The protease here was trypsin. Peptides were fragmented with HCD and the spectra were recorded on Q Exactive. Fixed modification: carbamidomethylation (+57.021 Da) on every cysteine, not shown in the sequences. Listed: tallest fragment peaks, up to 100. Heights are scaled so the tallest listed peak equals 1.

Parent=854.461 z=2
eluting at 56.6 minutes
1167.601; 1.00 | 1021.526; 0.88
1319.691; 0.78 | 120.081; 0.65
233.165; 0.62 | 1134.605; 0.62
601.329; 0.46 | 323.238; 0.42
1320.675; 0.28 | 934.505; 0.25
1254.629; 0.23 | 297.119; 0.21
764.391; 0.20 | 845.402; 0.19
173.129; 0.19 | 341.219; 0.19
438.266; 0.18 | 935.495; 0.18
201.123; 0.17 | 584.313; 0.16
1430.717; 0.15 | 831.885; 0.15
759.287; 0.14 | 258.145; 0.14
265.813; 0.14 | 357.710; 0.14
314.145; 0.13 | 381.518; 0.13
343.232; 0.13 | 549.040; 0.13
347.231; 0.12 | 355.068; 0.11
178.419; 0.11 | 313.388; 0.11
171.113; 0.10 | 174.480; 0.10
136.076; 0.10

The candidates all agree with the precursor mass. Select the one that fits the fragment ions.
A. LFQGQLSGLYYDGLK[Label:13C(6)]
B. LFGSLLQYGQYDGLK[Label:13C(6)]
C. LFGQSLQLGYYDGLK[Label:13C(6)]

A (LFQGQLSGLYYDGLK[Label:13C(6)]). Counting the matched b and y ions gives 8 for A, 3 for B and 5 for C.

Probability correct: 99%
Labelled peaks: 323.238 = y3 +GLK[Label:13C(6)]; 438.266 = y4 +D; 601.329 = y5 +Y; 764.391 = y6 +Y; 934.505 = y8 +GL; 1021.526 = y9 +S; 1134.605 = y10 +L; 1319.691 = y12 +GQ; 1430.717 = y13-NH3; 233.165 = a2; 171.113 = internal GL; 173.129 = internal LS-CO; 201.123 = internal LS; 258.145 = internal LSG; 314.145 = internal QGQ; 120.081 = imm. F; 136.076 = imm. Y